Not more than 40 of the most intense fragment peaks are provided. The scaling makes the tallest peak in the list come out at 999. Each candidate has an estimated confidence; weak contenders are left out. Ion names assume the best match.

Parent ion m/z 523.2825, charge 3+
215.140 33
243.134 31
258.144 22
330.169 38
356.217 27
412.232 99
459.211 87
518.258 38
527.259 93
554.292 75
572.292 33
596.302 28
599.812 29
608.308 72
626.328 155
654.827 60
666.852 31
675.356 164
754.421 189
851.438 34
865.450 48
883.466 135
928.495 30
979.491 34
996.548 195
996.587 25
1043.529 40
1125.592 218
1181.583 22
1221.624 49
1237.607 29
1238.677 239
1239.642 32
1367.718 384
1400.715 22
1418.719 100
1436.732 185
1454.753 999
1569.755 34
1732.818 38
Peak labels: 412.232 -> y3, 527.259 -> y4, 626.328 -> y5, 754.421 -> y6, 883.466 -> y7, 996.548 -> y8, 1125.592 -> y9, 1238.677 -> y10, 1367.718 -> y11, 1454.753 -> y12, 330.169 -> b3, 572.292 -> b5, 258.144 -> y2-NH3, 865.450 -> y7-H2O, 675.356 -> y11-H2O^2+, 1436.732 -> y12-H2O, 215.140 -> internal EL-CO, 243.134 -> internal EL, 356.217 -> internal LEL, 459.211 -> internal SELE
Candidate: LSELELEKVDHQK (prob. 99%)
PTMs: none | Formula: C68H114N18O24 | Precursor mass error: +0.2 ppm | Share of listed intensity explained: 80% | Bonds covered: 10 of 12 | Neutral mass: 1566.826 Da | Order taken from the database: H11-K13

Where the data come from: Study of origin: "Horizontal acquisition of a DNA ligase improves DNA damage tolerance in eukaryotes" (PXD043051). Species of origin: Adineta vaga. The sample: material: whole animal soluble protein extract. Peptides were produced with trypsin as the protease. The experiment used timsTOF Pro as its mass spectrometer.